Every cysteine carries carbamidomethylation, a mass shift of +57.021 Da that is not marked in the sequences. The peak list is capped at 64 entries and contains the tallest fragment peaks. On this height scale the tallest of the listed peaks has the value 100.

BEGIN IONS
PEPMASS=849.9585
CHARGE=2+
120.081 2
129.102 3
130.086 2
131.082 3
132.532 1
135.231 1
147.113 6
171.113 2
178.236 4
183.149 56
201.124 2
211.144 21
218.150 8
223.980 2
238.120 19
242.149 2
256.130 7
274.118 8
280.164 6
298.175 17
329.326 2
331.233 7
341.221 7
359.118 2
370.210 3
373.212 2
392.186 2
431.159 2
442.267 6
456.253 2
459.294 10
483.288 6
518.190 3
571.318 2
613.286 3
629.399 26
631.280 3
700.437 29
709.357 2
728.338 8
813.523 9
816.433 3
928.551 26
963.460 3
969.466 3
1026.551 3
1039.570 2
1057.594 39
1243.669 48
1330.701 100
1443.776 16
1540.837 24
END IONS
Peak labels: 1330.701 y12, 183.149 internal PI-CO, 1243.669 y11, 1057.594 y10, 700.437 y7, 629.399 y6, 928.551 y9, 1540.837 y14, 211.144 internal PI, 238.120 b3-H2O, 298.175 internal PIS, 1443.776 y13, 459.294 y4, 813.523 y8, 274.118 internal SW, 218.150 y2, 256.130 b3, 331.233 y3, 147.113 y1, 442.267 y4-NH3, 280.164 internal PIS-H2O, 518.190 internal SWED, 129.102 y1-H2O, 131.082 a2, 370.210 internal AGLQ, 130.086 y1-NH3, 242.149 internal LQ, 1039.570 y10-H2O, 431.159 internal WED, 456.253 b5, 171.113 internal GL, 201.124 y2-NH3
Peptide candidates:
* GTPISWEDIAGLQLAK (confidence 99%)
Modifications: none; Precursor neutral mass: 1697.902 Da

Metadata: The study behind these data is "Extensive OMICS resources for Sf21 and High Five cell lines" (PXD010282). The study covers Spodoptera frugiperda and Trichoplusia ni. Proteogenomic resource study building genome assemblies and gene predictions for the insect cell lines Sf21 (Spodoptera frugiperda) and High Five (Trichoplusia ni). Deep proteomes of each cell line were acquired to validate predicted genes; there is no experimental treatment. Sample details: strain: High Five; material: cells; extract: tryptic peptides, high pH reversed-phase prefractionated; method: MaxQuant Andromeda peak list, HCD FTMS. Enzymatic digestion was performed using trypsin. Peaks come from MaxQuant's processed lists, in which most multiply charged fragments are given as 1+.